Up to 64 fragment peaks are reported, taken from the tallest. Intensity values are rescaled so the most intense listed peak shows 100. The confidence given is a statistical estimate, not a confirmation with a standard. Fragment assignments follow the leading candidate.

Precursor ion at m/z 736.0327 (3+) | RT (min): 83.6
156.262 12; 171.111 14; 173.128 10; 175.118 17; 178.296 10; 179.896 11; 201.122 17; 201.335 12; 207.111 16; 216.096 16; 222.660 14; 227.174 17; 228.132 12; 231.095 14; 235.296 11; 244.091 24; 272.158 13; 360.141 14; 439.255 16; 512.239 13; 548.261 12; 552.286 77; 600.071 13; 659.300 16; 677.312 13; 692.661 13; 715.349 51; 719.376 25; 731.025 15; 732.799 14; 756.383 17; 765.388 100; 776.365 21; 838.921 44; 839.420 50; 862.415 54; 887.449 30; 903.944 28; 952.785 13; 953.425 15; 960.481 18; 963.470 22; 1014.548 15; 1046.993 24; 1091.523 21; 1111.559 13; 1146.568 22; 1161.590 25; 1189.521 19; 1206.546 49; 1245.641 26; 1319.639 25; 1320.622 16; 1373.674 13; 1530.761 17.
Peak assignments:
- y12++, 765.39
- y4, 552.29
- y6, 862.42
- y5, 715.35
- y13++ iso1, 839.42
- y9, 1206.55
- y13++, 838.92
- b8, 887.45
- y10, 1319.64
- y17++, 1046.99
- int(DQ), 244.09
- y7, 963.47
- y8, 1091.52
- y9-NH3, 1189.52
- y12-H2O++, 756.38
- int(LI), 227.17
- int(PLID), 439.26
- int(DQ-CO), 216.10
- b6-H2O, 659.30
- b2, 171.11
- int(TE), 231.10
- int(TEE), 360.14
- b5-H2O, 512.24
- b6, 677.31
- b3, 272.16
Hits:
- LGTEEFPLIDQTFYPNH(cam)K | likely

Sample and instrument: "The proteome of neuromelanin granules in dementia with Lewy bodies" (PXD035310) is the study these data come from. Sample species: Homo sapiens. The digestion used trypsin. The measurements used Orbitrap Fusion Lumos as the mass spectrometer and HCD for fragmentation.